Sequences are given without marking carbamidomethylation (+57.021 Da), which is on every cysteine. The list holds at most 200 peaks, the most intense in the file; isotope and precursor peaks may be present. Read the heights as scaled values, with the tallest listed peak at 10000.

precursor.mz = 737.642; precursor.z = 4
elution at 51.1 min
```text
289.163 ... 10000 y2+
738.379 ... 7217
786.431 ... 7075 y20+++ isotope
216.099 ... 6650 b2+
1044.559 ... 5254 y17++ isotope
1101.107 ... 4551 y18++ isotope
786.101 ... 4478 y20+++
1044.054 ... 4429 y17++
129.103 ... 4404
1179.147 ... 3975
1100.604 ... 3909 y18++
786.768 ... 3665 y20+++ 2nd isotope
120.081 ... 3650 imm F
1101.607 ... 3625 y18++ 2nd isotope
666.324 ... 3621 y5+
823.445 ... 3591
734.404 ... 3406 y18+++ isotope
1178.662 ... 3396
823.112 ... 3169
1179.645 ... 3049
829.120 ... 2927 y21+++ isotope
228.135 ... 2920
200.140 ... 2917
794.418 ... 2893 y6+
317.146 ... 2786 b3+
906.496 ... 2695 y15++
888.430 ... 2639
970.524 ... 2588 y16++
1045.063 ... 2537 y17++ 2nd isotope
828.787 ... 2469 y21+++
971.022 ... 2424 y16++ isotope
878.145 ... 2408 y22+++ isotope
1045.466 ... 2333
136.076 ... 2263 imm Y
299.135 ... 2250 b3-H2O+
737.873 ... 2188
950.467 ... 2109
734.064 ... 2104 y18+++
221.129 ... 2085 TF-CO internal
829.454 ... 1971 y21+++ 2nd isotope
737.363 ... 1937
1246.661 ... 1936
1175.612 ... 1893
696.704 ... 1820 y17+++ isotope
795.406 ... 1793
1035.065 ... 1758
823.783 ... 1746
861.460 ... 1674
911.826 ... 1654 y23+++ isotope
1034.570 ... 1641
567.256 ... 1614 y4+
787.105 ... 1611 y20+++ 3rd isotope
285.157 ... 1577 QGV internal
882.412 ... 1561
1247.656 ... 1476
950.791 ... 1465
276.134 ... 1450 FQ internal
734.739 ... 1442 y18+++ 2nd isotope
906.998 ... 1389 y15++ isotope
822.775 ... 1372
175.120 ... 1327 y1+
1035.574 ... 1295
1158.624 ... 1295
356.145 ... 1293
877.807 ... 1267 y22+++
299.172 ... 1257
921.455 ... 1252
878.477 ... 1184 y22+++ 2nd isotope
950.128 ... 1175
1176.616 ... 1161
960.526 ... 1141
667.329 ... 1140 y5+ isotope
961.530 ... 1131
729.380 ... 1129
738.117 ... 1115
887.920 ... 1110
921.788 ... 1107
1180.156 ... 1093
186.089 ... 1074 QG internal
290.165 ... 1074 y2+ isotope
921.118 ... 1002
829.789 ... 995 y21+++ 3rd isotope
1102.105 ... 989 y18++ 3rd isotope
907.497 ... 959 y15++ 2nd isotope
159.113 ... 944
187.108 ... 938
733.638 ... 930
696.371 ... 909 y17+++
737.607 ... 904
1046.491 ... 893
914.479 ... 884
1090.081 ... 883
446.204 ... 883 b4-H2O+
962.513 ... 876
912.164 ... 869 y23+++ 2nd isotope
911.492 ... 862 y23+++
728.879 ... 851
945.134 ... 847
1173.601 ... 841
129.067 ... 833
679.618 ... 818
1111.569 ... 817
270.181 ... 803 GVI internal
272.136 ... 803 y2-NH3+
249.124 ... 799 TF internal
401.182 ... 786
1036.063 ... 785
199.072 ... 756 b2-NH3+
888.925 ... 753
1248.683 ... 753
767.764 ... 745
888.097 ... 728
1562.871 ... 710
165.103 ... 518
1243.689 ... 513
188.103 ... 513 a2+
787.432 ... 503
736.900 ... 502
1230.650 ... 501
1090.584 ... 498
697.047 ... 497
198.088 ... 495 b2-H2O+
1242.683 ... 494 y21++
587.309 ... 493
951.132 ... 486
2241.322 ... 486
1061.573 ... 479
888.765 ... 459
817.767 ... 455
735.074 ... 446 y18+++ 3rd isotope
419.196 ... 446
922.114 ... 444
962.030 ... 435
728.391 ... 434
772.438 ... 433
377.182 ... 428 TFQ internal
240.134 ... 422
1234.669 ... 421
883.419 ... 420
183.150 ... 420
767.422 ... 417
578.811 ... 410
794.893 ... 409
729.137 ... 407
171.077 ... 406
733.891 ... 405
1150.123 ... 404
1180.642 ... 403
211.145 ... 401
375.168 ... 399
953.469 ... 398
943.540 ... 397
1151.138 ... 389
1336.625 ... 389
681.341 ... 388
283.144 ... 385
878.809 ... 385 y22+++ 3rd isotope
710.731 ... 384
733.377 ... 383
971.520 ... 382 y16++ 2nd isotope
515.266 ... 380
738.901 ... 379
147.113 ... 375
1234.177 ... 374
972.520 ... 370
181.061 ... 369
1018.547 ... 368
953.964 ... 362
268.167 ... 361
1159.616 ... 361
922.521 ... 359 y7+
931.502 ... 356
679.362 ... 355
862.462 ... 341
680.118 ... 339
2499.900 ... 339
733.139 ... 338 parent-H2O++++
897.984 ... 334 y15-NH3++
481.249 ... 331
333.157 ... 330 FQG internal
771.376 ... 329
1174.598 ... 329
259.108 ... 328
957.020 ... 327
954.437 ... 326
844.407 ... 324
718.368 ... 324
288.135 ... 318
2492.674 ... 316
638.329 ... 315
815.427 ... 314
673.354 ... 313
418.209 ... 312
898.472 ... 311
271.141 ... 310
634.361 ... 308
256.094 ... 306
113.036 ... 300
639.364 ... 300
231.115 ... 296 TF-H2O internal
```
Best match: TNTFQGVIFQGSIRYEALKKVYDNR - 0.99
PTMs: none | Formula: C133H207N37O39 | Matched intensity: 51% | From protein: Uncharacterized protein KIAA0930 (KIAA0930, Q6ICG6) | Observed mass: 2946.539 Da | Residues the ladder does not order: T1-N2, G6-V7, G11-L18, Y22-D23

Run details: The sample comes from Homo sapiens. Digest: trypsin. Tandem mass spectra were obtained by HCD.